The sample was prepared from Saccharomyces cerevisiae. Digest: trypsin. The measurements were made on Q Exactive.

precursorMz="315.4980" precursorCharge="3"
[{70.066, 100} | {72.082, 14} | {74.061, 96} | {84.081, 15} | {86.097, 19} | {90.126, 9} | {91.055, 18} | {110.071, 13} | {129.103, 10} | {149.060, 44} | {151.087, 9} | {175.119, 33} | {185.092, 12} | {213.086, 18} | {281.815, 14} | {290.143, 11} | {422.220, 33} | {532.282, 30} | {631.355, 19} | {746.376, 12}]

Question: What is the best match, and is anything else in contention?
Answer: TPDVNKDR, high, 99%

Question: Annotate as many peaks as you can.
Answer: 175.119 (y_1), 290.143 (y_2), 532.282 (y_4), 631.355 (y_5), 746.376 (y_6), 422.220 (y_7(2+)), 281.815 (y_7(3+)), 74.061 (a_1), 185.092 (PD-CO internal), 213.086 (PD internal), 70.066 (immonium P), 72.082 (immonium V), 84.081 (immonium K-NH3)